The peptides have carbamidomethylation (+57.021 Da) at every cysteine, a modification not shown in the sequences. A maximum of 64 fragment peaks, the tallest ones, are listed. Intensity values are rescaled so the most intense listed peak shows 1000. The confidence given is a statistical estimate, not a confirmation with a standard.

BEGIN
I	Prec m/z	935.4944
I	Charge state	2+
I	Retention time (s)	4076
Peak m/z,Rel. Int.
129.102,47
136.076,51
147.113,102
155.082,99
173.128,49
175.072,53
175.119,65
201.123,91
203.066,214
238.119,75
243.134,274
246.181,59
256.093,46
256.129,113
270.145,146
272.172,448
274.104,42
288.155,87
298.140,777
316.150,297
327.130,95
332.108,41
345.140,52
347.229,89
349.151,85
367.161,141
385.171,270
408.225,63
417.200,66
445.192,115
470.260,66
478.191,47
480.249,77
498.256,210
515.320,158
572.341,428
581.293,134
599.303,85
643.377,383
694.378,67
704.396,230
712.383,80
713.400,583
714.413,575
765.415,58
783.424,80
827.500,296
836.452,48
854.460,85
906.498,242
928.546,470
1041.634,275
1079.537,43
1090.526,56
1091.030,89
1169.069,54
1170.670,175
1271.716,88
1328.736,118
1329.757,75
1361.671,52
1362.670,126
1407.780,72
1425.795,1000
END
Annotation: 129.102 is y_1-H2O | 147.113 is y_1 | 155.082 is int PG | 173.128 is int SL-CO | 175.072 is a_2 | 201.123 is int SL | 203.066 is b_2 | 238.119 is int PGT-H2O | 243.134 is int LE | 246.181 is y_2 | 256.129 is int PGT | 270.145 is int PAT | 288.155 is a_3 | 298.140 is b_3-H2O | 316.150 is b_3 | 347.229 is y_3 | 385.171 is int EPGT | 417.200 is a_4 | 445.192 is b_4 | 498.256 is int PGTEL | 515.320 is y_5 | 572.341 is y_6 | 599.303 is int PGTELT | 643.377 is y_7 | 704.396 is y_15-H2O++ | 713.400 is y_15++ | 714.413 is y_8 | 827.500 is y_9 | 928.546 is y_10 | 1041.634 is y_11 | 1170.670 is y_12 | 1271.716 is y_13 | 1328.736 is y_14 | 1407.780 is y_15-H2O | 1425.795 is y_15
Likeliest peptide: DSLEPGTELTLAAGPATVK (prob. 99%)
Elemental formula: C81H136N20O30
Theoretical neutral mass: 1868.9731 Da
Precursor mass error: +0.6 ppm
Explained intensity: 76%
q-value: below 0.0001
Residues whose order the peaks leave open: D1-S2, P15-A16

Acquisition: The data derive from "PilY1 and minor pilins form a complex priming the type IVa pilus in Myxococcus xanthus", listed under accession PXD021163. Sample source (organism): Myxococcus xanthus DK 1622. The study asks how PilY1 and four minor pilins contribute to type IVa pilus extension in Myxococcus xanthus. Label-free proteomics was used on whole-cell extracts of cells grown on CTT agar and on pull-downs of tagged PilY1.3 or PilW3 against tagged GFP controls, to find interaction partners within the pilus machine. Experimental condition: strain: DK1622 derivative. Protease for the digest: trypsin. Spectra from Q Exactive.